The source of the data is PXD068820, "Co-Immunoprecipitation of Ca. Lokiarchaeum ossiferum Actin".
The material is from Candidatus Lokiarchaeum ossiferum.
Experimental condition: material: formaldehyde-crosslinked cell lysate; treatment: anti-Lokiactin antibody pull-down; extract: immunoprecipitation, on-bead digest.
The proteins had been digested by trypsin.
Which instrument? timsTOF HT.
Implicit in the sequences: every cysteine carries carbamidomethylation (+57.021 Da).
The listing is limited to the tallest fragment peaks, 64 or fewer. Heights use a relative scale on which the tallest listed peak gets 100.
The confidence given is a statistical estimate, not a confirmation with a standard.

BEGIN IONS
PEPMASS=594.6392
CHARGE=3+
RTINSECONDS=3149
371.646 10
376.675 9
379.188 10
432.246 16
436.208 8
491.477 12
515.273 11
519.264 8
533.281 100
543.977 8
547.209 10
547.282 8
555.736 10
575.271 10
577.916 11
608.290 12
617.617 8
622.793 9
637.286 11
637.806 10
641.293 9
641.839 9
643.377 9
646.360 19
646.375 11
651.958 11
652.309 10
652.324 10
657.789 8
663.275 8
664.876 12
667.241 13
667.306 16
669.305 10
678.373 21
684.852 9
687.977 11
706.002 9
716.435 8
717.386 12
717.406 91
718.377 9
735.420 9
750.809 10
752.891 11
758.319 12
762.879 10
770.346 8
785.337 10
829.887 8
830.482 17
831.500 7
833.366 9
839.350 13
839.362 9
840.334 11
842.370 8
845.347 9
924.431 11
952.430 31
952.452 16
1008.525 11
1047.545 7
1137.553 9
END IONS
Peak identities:
ion	m/z
y4	533.281
y5	646.360
y6	717.406
y7	830.482
b7	839.350
b8	952.430
y4-H2O	515.273
a8	924.431
Sequence: ESHLEENLIALPFNR
ID confidence: probable, 90%
Other possibilities: none
Modified residues: none
Calculated monoisotopic mass: 1780.9108 Da
Mass error: -8.4 ppm
Taxon: Candidatus Lokiarchaeum